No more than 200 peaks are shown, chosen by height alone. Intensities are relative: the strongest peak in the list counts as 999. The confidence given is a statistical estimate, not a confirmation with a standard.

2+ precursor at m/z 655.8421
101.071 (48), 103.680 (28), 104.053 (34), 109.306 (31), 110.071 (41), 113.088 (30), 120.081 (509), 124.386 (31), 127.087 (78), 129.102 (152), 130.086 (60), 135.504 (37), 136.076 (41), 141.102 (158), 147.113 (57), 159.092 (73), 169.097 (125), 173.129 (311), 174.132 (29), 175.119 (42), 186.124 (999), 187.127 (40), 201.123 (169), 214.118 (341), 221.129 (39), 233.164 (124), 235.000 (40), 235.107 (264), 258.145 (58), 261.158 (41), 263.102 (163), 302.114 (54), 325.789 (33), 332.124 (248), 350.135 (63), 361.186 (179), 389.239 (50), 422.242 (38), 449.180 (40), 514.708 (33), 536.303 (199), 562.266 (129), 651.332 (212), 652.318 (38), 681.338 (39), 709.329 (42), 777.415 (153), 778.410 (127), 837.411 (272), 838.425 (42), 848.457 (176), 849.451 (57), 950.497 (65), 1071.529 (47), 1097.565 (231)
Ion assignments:
mz,ion
147.113,y1 +K
389.239,y3 +LE
536.303,y4 +F
651.332,y5 +D
837.411,y6 +W
950.497,y7 +I
1097.565,y8 +F
214.118,b2 +NV
361.186,b3 +F
129.102,y1-H2O
130.086,y1-NH3
258.145,y2-H2O
186.124,a2
233.164,int(FI-CO)
235.107,int(DF-CO)
261.158,int(FI)
263.102,int(DF)
302.114,int(WD)
449.180,int(WDF)
562.266,int(FIWD)
120.081,immonium F
159.092,immonium W
187.127,a2 isotope
Sequence: NVFIWDFLEK [85%]; or NVFIWDFIEK [15%]
The sequence fits with Ile and with Leu.
Molecular formula: C65H91N13O16 | Theoretical neutral mass: 1309.6707 Da | Matched intensity: 64% | Cleavages seen: 7 of 9 | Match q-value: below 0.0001

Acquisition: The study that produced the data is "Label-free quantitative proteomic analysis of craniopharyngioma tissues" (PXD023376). Sample: Homo sapiens. Experimental condition: material: tumor tissue; clinical group: adamantinomatous craniopharyngioma. The proteins underwent trypsin digestion. MS2 spectra: HCD, acquired on Q Exactive Plus.